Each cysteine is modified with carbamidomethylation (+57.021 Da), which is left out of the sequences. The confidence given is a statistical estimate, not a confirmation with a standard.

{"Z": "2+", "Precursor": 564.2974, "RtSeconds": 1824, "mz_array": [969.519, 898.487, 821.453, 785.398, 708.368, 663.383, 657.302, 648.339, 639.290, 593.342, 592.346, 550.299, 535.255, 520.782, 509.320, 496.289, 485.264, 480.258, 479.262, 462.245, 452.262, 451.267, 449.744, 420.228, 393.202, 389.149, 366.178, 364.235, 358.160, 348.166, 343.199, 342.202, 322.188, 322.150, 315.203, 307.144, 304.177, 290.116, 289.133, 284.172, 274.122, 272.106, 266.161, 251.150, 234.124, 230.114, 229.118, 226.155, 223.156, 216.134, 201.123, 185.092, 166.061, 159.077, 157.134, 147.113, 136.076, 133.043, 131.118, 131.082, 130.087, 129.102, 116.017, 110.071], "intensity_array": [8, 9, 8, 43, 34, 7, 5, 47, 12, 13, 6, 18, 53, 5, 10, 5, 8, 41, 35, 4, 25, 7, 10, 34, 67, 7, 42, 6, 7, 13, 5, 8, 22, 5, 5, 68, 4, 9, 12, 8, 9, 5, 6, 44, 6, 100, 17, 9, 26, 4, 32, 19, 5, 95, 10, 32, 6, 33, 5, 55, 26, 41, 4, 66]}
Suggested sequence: SAALHIDLCK [0.99]
Molecular formula: C48H82N14O15S
Precursor mass error: -0.2 ppm
Precursor neutral mass: 1126.580 Da
Peak labels:
immonium H: 110.071
y(1)-H2O: 129.102
y(1)-NH3: 130.087
a(2): 131.082
immonium C(cam): 133.043
y(1): 147.113
b(2): 159.077
int ID-CO: 201.123
int LH-CO: 223.156
int ID: 229.118
b(3): 230.114
int LH: 251.150
int LC: 274.122
y(2)-H2O: 289.133
y(2)-NH3: 290.116
y(2): 307.144
a(4): 315.203
int ALH: 322.188
int IDL: 342.202
b(4): 343.199
int LHI: 364.235
int HID: 366.178
int DLC: 389.149
y(6)²⁺: 393.202
y(3): 420.228
y(7)²⁺: 449.744
a(5): 452.262
b(5)-H2O: 462.245
int LHID: 479.262
b(5): 480.258
y(8)²⁺: 485.264
y(9)²⁺: 520.782
y(4): 535.255
b(6): 593.342
y(5): 648.339
b(7): 708.368
y(6): 785.398
b(8): 821.453
y(7): 898.487
y(8): 969.519

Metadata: Sample details: run type: standard. Peptide fragmentation: HCD. Origin: chemical peptide synthesis.